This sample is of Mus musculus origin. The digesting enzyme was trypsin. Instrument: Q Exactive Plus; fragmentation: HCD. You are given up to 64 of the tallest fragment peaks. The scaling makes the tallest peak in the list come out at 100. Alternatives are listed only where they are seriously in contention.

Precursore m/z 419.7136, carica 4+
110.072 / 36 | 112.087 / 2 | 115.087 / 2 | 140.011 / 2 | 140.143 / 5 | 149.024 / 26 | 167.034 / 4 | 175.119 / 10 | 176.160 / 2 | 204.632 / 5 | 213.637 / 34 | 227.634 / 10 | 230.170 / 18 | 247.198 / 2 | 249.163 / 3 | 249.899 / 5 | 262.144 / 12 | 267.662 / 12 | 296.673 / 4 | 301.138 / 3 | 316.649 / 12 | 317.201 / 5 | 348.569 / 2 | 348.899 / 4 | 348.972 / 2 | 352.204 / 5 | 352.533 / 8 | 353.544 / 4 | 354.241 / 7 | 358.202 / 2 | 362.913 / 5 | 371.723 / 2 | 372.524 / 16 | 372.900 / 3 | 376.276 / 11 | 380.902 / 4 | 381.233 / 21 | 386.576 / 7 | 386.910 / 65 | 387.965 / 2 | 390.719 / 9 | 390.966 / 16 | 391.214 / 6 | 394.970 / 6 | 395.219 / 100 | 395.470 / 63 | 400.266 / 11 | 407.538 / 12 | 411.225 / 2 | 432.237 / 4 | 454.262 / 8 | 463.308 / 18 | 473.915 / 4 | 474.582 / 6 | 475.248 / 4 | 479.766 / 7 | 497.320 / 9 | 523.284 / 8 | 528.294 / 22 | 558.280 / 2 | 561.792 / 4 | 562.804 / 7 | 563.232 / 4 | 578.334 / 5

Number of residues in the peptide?
10 residues long.

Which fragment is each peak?
m/z 376.276: y1 +K(tmt)
m/z 463.308: y2 +S
m/z 578.334: y3 +D
m/z 358.202: y4^2 +H
m/z 479.766: y6^2 +SR
m/z 528.294: y7^2 +P
m/z 352.533: y7^3
m/z 317.201: b1 +(tmt)-S
m/z 454.262: b2 +H
m/z 227.634: b2^2
m/z 562.804: y8-H3PO4^2
m/z 523.284: b3-H3PO4
m/z 262.144: b3-H3PO4^2
m/z 432.237: b6-H3PO4^2
m/z 558.280: b8-H3PO4^2
m/z 395.219: precursor-H3PO4^4
m/z 110.072: H immonium
m/z 112.087: R-NH3 immonium
m/z 230.170: intact tag
m/z 395.470: precursor-H3PO4^4+i

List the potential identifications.
(tmt)-SHS(ph)PSRHDSK(tmt)
Match confidence: near certain
Close rivals: none

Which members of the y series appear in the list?
y1, y2, y3, y4, y6 and y7.

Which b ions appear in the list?
b1 and b2.

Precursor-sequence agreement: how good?
With a calculated m/z of 419.7134, the error comes to +0.5 ppm.